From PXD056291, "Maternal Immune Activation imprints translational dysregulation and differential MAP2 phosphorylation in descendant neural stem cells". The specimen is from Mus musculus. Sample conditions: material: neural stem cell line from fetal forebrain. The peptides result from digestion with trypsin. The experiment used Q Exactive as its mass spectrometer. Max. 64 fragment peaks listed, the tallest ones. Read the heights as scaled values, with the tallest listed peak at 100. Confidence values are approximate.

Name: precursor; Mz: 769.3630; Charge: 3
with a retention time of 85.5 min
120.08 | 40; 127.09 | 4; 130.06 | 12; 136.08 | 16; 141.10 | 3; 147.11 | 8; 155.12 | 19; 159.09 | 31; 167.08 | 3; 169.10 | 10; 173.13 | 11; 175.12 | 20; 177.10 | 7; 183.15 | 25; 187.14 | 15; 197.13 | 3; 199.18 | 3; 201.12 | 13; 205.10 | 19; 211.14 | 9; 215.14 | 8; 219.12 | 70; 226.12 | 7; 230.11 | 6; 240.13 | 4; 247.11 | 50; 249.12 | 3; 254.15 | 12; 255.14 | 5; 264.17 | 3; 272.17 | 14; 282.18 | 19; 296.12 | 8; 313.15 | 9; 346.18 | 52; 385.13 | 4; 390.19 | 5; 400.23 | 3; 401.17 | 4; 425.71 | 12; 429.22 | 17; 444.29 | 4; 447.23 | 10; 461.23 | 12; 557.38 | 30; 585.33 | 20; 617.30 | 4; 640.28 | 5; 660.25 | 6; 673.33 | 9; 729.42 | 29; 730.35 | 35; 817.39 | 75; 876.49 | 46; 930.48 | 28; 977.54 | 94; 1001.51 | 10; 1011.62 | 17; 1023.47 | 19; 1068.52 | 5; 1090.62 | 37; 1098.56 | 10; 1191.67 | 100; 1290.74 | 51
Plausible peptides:
#1 EGDTQFWLSSGPALSGSWQPR (high)
Calculated monoisotopic mass: 2305.0764 Da; Precursor mass error: -4.0 ppm; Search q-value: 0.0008; Protein: CD109 antigen (Cd109, Q8R422); Protein positions: 1120-1140; Species: Mus musculus; Measured neutral mass: 2305.067 Da
Fragment assignments: 175.12 -> y1, 272.17 -> y2, 400.23 -> y3, 673.33 -> y5, 817.39 -> y7, 930.48 -> y8, 1001.51 -> y9, 1098.56 -> y10, 255.14 -> y2-NH3, 385.13 -> b4-H2O, 660.25 -> b6-H2O, 226.12 -> int. GPA, 282.18 -> int. PAL, 313.15 -> int. SGPA, 120.08 -> immonium F, 159.09 -> immonium W
Probable second peptide in the scan: M[Oxidation]VVTLTFGDIVAVR, 2+, precursor 768.93. Ions: 247.11 -> b2, 346.18 -> b3, 444.29 -> y4, 447.23 -> b4, 557.38 -> y5, 729.42 -> y7, 876.49 -> y8, 977.54 -> y9, 1090.62 -> y10, 1191.67 -> y11, 1290.74 -> y12